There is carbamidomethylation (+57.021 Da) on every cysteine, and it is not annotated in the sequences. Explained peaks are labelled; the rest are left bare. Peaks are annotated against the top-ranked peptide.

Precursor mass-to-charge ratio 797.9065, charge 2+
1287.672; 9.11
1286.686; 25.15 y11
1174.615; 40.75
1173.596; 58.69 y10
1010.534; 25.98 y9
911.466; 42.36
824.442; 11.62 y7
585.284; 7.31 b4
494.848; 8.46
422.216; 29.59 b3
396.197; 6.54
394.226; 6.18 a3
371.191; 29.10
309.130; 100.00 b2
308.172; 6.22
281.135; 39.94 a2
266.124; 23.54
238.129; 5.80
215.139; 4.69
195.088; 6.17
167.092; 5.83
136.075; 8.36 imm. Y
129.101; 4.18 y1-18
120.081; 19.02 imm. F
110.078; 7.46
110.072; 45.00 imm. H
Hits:
  [Carbamyl]-QHLYSVFDRATSK (confidence 40%)
Neutral mass: 1593.798 Da

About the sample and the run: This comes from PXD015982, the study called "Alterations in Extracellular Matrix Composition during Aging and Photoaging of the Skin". This sample is of Homo sapiens origin. Experimental condition: material: skin, inner arm (sun-protected); extract: cellular fraction (NaCl/CHAPS). The peptides come from proteins digested with trypsin. Note that the instrument was LTQ Orbitrap Velos.